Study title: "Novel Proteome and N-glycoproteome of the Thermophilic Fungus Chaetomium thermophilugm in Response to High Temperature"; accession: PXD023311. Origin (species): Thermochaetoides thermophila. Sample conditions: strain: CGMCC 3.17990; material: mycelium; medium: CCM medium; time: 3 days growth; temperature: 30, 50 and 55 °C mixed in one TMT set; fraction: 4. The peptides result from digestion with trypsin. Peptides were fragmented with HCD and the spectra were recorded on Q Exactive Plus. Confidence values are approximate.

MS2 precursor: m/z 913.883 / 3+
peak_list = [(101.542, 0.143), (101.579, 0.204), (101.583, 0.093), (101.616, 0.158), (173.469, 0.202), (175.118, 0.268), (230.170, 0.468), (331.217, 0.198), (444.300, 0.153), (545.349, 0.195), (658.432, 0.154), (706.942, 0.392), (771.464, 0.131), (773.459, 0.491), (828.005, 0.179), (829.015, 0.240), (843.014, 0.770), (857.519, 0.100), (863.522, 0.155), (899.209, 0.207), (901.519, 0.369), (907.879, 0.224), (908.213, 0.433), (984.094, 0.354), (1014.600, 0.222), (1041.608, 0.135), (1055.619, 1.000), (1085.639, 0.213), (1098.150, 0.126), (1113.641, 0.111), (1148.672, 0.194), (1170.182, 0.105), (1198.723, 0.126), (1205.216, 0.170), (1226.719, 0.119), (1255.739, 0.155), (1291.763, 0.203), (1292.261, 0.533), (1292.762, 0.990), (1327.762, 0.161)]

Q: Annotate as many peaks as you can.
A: [(175.12, "y1"), (857.52, "y8"), (1055.62, "y10"), (706.94, "y11++"), (771.46, "y12++"), (828.01, "y13++"), (863.52, "y14++"), (984.09, "y16++"), (1041.61, "y17++"), (1098.15, "y18++"), (1148.67, "y19++"), (1205.22, "y20++"), (331.22, "b1"), (444.30, "b2"), (545.35, "b3"), (658.43, "b4"), (773.46, "b5"), (901.52, "b6"), (1014.60, "b7"), (1085.64, "b8"), (1198.72, "b9"), (1327.76, "b10"), (843.01, "b11++"), (1113.64, "b17++"), (1170.18, "b18++"), (1226.72, "b19++"), (907.88, "prec-H2O+++"), (908.21, "prec-NH3+++"), (230.17, "whole tag")]

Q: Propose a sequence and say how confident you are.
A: [TMT6plex]-TLTLDQLALEK[TMT6plex]PTGANTLLLR, 0.99

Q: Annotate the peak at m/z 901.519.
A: You are looking at b6 at m/z 901.519, which corresponds to the first 6 residues (TLTLDQ), charge 1+.

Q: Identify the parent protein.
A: Ribosomal protein L18-like protein (CTHT_0045230, G0S9B5, Chaetomium thermophilum), residues 148 to 168.

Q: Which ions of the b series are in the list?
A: b1, b2, b3, b4, b5, b6, b7, b8, b9, b10, b11, b17, b18 and b19.

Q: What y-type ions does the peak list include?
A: y1, y8, y10, y11, y12, y13, y14, y16, y17, y18, y19 and y20.